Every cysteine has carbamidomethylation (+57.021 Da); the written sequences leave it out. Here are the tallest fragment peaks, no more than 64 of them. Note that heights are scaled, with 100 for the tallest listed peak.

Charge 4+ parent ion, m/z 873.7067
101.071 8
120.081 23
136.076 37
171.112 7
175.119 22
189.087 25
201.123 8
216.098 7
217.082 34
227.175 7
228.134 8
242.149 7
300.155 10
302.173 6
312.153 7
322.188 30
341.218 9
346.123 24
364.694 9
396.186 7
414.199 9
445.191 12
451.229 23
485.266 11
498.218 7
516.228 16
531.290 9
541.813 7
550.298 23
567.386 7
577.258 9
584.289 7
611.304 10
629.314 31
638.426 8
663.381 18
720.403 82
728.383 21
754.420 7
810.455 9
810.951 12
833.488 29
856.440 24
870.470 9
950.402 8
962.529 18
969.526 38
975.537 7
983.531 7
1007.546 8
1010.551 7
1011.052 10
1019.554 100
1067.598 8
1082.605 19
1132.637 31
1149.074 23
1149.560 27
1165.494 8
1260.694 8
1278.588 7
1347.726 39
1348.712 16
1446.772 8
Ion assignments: 175.119 y1; 322.188 y2; 451.229 y3; 550.298 y4; 663.381 y5; 720.403 y6; 833.488 y7; 962.529 y8; 1019.554 y9; 1132.637 y10; 1260.694 y11; 1347.726 y12; 1149.074 y21²⁺; 217.082 b2; 346.123 b3; 445.191 b4; 516.228 b5; 629.314 b6; 728.383 b7; 856.440 b8; 969.526 b9; 1082.605 b10; 498.218 b5-H2O; 611.304 b6-H2O; 189.087 a2; 171.112 internal-VA; 216.098 internal-SQ; 227.175 internal-LL; 228.134 internal-VQ; 242.149 internal-QL; 300.155 internal-EVA; 341.218 internal-LVQ; 414.199 internal-PTGSA; 577.258 internal-PTGSAY; 101.071 immonium Q; 120.081 immonium F; 136.076 immonium Y
Peptide matches:
  SEEVALVQLLLPTGSAYNCVSQLGELGLVEFR - 99%
Formula: C155H251N39O50S; Theoretical neutral mass: 3490.8018 Da; Precursor error: -1.2 ppm; Explained intensity: 78%; Bonds covered: 22 of 31; Organism: Mus musculus; Order not fixed by the main ion series: S1-E2, P12-V20

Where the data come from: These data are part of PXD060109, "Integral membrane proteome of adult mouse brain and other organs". Biological source: Mus musculus. Membrane preparations extracted with 100 mM Na2CO3 pH 11, pellets solubilized in ComplexioLyte91, short SDS-PAGE, in-gel tryptic digestion; nanoLC C18 reversed-phase, LTQ Orbitrap XL (also Q Exactive HF-X), label-free quantification. Sample conditions: genotype: wild type; material: spleen; extract: integral membrane fraction (carbonate-extracted); time: adult. Protein digestion was performed with trypsin.